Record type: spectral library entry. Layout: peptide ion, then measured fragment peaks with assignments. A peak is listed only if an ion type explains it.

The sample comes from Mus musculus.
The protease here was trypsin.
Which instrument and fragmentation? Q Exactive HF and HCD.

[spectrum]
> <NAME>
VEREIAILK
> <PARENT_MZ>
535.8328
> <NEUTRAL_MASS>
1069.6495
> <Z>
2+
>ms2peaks
147.1129 1000 (y1+)
811.4688 915 (b7+)
129.1025 780 (y1-H2O+)
698.3849 597 (b6+)
130.0864 515 (y1-NH3+)
924.5530 377 (b8+)
260.1969 328 (y2+)
783.4740 297 (a7+)
896.5581 180 (a8+)
102.0554 121 (imm E)
670.3919 90 (a6+)
242.1877 81 (y2-H2O+)
349.6957 61 (b6++)
201.1245 58 (a2+)
627.3508 55 (b5+)
101.1080 43 (imm K)
527.3154 41 (p-NH3++)
112.0879 39 (imm R-NH3)
514.2656 38 (b4+)
Probability correct: 95%

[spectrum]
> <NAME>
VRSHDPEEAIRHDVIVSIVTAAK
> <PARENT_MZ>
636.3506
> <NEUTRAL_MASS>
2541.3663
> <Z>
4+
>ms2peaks
120.0811 1000 (b2-NH3++)
147.1129 276 (y1+)
514.9197 241 (b13+++)
595.2957 230 (b5+)
821.4094 177 (b14++)
129.1024 170 (y1-H2O+)
689.4214 167 (y7+)
771.8763 159 (b13++)
130.0865 146 (y1-NH3+)
547.9420 125 (b14+++)
788.4917 124 (y8+)
298.1511 112 (b5++)
878.4537 110 (b15++ isotope)
877.9534 94 (b15++)
110.0717 87 (imm H)
489.3052 85 (y5+)
390.2351 71 (y4+)
650.3699 63 (y18+++ isotope)
411.1994 59 (b7++)
962.4984 57 (b17-NH3++)
201.1227 51 (y2-NH3+)
974.5515 49 (y18++)
218.1493 46 (y2+)
585.6374 43 (b15+++)
602.3922 41 (y6+)
475.7230 41 (b8++)
289.1864 38 (y3+)
650.0301 37 (y18+++)
Probability correct: 99%